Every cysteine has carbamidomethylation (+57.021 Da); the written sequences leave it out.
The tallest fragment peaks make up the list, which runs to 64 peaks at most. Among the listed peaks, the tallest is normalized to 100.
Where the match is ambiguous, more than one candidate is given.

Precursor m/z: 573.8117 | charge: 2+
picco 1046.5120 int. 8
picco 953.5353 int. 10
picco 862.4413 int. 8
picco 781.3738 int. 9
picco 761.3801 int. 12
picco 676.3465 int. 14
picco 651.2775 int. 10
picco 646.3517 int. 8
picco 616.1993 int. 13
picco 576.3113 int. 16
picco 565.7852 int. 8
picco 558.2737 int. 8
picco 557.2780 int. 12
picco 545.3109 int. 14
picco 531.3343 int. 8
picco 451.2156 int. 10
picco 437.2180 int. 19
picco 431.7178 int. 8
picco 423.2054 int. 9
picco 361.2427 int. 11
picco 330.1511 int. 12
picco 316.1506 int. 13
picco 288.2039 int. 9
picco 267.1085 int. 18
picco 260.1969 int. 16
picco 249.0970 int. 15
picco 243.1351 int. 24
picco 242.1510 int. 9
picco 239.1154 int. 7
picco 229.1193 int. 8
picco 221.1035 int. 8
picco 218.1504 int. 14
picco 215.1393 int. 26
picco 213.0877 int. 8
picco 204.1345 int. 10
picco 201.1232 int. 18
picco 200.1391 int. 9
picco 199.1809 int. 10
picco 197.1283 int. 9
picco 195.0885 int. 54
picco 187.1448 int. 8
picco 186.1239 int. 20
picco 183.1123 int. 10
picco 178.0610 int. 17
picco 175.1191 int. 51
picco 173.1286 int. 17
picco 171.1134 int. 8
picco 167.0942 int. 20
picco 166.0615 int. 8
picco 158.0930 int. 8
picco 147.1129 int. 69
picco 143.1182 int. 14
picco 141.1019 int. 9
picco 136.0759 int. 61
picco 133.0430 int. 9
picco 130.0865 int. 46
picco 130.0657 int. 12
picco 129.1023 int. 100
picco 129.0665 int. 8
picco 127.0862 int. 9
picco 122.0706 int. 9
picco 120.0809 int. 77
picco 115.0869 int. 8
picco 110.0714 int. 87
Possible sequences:
- GHLDYLSTLK [confident]
Elemental formula: C52H83N13O16
Calculated monoisotopic mass: 1145.6081 Da
Matched intensity: 41%
Bond coverage: 6 of 9
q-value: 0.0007
Protein: Amino acid transporter heavy chain SLC3A2 (SLC3A2, Q7YQK3)
Position in protein: 146-155
Observed mass: 1145.609 Da
Order taken from the database: L3-D4, Y5-S7
Matched peaks: y1 at 147.11, y2 at 260.20, y3 at 361.24, y9^2 at 545.31, b2 at 195.09, b4 at 423.21, y1-H2O at 129.10, y1-NH3 at 130.09, a2 at 167.09, Imm-H at 110.07, Imm-Y at 136.08

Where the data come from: Source organism: Oryctolagus cuniculus. Experimental condition: material: brain-derived extracellular vesicles. The protease used was trypsin. The instrument used was Orbitrap Exploris 240.